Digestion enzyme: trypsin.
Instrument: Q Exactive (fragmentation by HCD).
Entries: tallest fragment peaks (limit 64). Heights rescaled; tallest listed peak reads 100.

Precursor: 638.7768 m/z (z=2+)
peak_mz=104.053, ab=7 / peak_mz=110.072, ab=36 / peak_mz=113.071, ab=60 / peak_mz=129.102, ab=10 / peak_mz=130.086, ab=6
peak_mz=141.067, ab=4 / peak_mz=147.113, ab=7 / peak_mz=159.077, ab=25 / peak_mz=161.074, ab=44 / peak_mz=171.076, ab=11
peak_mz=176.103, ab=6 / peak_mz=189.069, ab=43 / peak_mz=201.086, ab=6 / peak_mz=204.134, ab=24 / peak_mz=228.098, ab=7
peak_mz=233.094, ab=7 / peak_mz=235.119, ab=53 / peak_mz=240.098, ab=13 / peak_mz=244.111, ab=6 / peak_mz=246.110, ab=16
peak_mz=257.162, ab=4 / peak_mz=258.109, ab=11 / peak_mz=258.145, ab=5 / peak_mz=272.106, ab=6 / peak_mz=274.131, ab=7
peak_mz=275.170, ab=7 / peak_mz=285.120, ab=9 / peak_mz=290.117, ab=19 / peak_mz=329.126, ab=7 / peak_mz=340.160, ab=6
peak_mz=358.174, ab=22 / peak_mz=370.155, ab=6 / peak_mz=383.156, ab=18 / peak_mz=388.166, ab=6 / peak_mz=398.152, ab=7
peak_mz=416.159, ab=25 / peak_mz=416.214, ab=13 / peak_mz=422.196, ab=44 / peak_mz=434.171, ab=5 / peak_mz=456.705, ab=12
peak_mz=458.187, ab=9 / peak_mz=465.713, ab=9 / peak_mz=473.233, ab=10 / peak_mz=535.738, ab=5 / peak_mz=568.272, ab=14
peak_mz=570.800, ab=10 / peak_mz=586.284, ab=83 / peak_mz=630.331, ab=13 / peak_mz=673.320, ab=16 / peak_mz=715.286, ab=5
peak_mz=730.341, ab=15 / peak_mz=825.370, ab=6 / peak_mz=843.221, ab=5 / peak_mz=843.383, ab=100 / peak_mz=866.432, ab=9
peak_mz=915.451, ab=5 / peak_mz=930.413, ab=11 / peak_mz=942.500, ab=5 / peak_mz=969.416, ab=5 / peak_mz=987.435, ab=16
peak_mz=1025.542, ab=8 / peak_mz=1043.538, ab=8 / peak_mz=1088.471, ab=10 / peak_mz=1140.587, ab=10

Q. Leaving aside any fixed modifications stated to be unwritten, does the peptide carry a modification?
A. Yes, modified as follows: oxidation on P6 and oxidation on P9.

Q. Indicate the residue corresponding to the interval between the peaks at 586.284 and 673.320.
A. Between the peaks lies a gap of 87.036, matching serine (S), for which the residue mass is 87.032.

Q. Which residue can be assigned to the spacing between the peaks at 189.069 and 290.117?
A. The difference is 101.048, which corresponds to threonine (T), residue mass 101.048.

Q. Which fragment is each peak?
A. immonium M (104.053), y1-H2O (129.102), y1-NH3 (130.086), internal TG-H2O (141.067), y1 (147.113), internal TG (159.077), a2 (161.074), internal P[+15.9949]G (171.076), b2 (189.069), internal SP[+15.9949] (201.086), y2 (204.134), internal TGS-H2O (228.098), internal MT (233.094), internal GSP[+15.9949]-H2O (240.098), internal TGS (246.110), internal GSP[+15.9949] (258.109), b3-H2O (272.106), b3 (290.117), b4-H2O (329.126), internal P[+15.9949]GPD (383.156), b5-H2O (416.159), y4 (416.214), y9^2+ (422.196), b5 (434.171), y10-H2O^2+ (456.705), y10^2+ (465.713), y5 (473.233), y12-H2O^2+ (535.738), y6-H2O (568.272), y6 (586.284), y7 (673.320), y8 (730.341), y9-H2O (825.370), y9 (843.383), y10 (930.413), y11-H2O (969.416), y11 (987.435)

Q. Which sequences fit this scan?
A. {"GMTGSP[+15.9949]GSP[+15.9949]GPDGK": "fairly high, 90%"}

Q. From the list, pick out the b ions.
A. b2, b3 and b5.